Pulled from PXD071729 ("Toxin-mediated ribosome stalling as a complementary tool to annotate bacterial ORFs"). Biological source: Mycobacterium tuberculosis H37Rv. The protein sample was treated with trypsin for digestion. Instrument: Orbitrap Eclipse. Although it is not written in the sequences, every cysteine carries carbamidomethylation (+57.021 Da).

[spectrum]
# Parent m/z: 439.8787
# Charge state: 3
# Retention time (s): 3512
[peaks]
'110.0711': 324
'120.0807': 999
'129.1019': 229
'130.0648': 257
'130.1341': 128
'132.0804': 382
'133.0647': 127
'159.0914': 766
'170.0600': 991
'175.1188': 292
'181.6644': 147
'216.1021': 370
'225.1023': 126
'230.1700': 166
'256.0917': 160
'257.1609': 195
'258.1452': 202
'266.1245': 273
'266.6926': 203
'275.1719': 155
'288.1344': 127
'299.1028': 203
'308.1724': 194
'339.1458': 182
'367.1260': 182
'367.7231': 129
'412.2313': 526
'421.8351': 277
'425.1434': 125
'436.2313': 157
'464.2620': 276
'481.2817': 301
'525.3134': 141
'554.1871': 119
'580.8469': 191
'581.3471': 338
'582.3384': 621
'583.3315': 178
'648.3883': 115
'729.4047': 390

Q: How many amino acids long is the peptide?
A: It contains 11 residues.

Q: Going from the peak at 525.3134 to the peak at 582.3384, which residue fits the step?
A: Spacing 57.0250 -> glycine (G), residue mass 57.0215.

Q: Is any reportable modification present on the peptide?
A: The answer is no.

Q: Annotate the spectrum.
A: 275.1719 y2 | 412.2313 y3 | 525.3134 y4 | 582.3384 y5 | 729.4047 y6 | 129.1019 y1-H2O | 257.1609 y2-H2O | 258.1452 y2-NH3 | 288.1344 a2 | 308.1724 int(GIH) | 436.2313 int(GIHQ) | 110.0711 imm(H) | 120.0807 imm(F) | 159.0914 imm(W)

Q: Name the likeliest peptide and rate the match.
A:
  WEGSEFGIHQK - 0.99

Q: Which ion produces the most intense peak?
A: m/z 120.0807, ion imm(F), the immonium ion of phenylalanine.

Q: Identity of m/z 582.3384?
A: You are looking at y5 at m/z 582.3384, which corresponds to the last 5 residues (GIHQK), charge 1+.